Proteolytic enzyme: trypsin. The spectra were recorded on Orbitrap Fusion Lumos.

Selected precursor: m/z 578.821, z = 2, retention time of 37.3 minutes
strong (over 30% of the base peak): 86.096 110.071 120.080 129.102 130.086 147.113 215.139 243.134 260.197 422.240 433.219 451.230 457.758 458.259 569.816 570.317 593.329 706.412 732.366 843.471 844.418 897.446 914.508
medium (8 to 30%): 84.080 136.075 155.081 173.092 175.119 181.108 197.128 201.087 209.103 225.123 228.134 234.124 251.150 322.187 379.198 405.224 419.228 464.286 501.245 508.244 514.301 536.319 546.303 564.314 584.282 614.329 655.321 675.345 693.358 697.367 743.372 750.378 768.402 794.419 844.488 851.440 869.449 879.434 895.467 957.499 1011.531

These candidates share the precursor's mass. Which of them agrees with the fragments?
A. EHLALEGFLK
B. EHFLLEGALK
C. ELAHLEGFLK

C.

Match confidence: firm
Interpreted peaks:
mz,ion
84.08,immonium K-NH3
86.10,immonium L/I
110.07,immonium H
120.08,immonium F
129.10,y1-H2O
130.09,y1-NH3
147.11,y1
181.11,int(AH-CO)
209.10,int(AH)
215.14,a2
225.12,b2-H2O
243.13,b2
251.15,int(HL)
260.20,y2
322.19,int(LAH)
422.24,y7++
433.22,b4-H2O
451.23,b4
457.76,y8++
458.26,y8++ isotope
464.29,y4
514.30,y9++
536.32,a5
546.30,b5-H2O
564.31,b5
569.82,precursor-H2O++
570.32,precursor-H2O++ isotope
593.33,y5
675.35,b6-H2O
693.36,b6
706.41,y6
732.37,b7-H2O
750.38,b7
843.47,y7
869.45,a8
879.43,b8-H2O
897.45,b8
914.51,y8
Probable co-eluting peptide: EALTELYYR, charge 2, m/z 579.30; its peaks: y1 175.12, b2 201.09, y3 501.25, y4 614.33, y5 743.37, y6 844.42, y7 957.50